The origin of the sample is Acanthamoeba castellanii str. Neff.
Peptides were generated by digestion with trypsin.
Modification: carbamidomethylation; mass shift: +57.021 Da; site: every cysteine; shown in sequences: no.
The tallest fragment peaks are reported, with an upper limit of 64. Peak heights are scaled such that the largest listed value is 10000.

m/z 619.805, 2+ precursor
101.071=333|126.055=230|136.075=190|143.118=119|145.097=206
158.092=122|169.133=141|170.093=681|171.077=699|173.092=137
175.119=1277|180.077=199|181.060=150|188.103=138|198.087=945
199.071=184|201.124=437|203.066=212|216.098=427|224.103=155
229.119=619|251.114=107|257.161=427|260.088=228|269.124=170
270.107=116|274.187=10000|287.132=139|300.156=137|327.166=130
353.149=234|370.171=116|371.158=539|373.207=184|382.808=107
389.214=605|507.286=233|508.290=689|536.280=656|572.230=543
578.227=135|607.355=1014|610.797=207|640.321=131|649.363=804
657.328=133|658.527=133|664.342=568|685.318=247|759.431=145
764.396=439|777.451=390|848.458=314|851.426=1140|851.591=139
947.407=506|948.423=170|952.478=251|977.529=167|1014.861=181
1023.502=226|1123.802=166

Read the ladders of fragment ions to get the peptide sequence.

In neutral form, the 2+ precursor at m/z 619.805 has a mass of 1237.595 Da.

Here is the y series, read from the C-terminus and starting from water plus a proton (19.018):
y1 175.119: +156.101 = R
y2 274.187: +99.068 = V
y3 389.214: +115.027 = maybe D
y4 536.280: +147.066 = F
y5 649.363: +113.083 = L/I
y6 764.396: +115.033 = D
y7 851.426: +87.030 = S
y8 952.478: +101.052 = T
y9 1023.502: +71.024 = A
Step from the last y ion to MH+: 215.10 = a gap that fits N + T, or Q + S (order open)

Reading the b ions from the N-terminus, with a proton (1.007) as the start:
b2 216.098: +215.091 = a gap that fits N + T, or Q + S (order open)
b3 287.132: +71.034 = A

Result: <gap 215.091>ATSDLF<gap 115.027>VR, incomplete where a mass is shown. Mass does not tell L from I, so L stands for either.

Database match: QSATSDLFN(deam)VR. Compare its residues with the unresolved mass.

- QS: calculated 215.091, observed 215.091
- N(deam): calculated 115.027, observed 115.027
The whole peptide comes to 1237.594 Da, against 1237.595 measured.

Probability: 99%
Fragment assignments: 101.071 a1; 145.097 int. AT-CO; 158.092 y1-NH3; 173.092 int. AT; 175.119 y1; 188.103 a2; 198.087 b2-H2O; 199.071 b2-NH3; 201.124 int. DL-CO; 203.066 int. SD; 216.098 b2; 229.119 int. DL; 257.161 y2-NH3; 269.124 b3-H2O; 270.107 b3-NH3; 274.187 y2; 287.132 b3; 370.171 b4-H2O; 371.158 b4-NH3; 389.214 y3; 536.280 y4; 572.230 b6-H2O; 610.797 prec-H2O(2+); 649.363 y5; 685.318 b7-H2O; 764.396 y6; 851.426 y7; 947.407 b9-H2O; 952.478 y8; 1023.502 y9